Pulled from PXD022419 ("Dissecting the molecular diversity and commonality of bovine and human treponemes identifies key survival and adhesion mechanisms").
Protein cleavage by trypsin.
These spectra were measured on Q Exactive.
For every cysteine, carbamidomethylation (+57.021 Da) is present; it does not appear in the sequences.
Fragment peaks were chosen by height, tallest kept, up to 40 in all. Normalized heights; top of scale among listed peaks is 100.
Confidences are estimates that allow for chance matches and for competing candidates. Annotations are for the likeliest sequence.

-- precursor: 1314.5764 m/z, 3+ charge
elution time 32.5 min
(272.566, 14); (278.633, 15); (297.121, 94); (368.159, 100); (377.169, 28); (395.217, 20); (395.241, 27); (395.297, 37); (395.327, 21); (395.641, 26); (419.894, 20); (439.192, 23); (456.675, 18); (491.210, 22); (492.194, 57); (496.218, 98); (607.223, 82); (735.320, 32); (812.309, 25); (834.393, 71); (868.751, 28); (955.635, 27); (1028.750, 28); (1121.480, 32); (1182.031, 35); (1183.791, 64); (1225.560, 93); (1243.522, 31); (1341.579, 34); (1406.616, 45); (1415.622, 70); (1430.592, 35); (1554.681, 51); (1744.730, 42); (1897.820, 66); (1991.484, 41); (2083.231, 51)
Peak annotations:
297.121 b3-NH3
368.159 y6^2
377.169 y3
439.192 b5-NH3
492.194 y4
496.218 b6-NH3
607.223 y5
735.320 y6
834.393 y7
1225.560 y10
1243.522 b27-NH3^2
1406.616 y27-NH3^2
1554.681 y13
Interpretation: QQGAAGAGQTQDGGHTDAGPTHGTADDVDYEVVKDN(+0.98)DDK (low, 60%)
Neutral mass: 3940.707 Da